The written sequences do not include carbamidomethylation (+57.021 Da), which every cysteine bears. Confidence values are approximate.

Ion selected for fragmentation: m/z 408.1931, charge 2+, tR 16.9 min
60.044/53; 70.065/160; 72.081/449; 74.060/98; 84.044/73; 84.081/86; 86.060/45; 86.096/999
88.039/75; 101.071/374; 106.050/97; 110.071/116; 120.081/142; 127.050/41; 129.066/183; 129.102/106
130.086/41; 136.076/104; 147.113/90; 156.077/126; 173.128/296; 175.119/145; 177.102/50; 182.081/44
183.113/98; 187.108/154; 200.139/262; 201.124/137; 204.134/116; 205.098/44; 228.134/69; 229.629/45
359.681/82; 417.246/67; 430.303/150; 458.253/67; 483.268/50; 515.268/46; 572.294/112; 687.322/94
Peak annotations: 175.119 [y_1], 458.253 [y_3], 515.268 [y_4], 572.294 [y_5], 687.322 [y_6], 129.066 [b_2], 101.071 [a_2], 70.065 [imm P], 88.039 [imm D]
Sequences that fit:
1) GADGGPWR	almost certain
PTMs: none
Precursor mass error: -0.7 ppm
Cleavages seen: 5 of 7

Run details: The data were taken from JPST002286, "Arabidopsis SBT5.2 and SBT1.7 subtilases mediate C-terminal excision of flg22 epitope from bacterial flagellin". Experimental condition: organism: Arabidopsis thaliana; strain: Columbia; material: leaf apoplastic fluid; genotype: wild type; extract: Lys-C/trypsin digest. The digesting enzyme was trypsin. Fragment spectra were generated by HCD and measured on Q Exactive.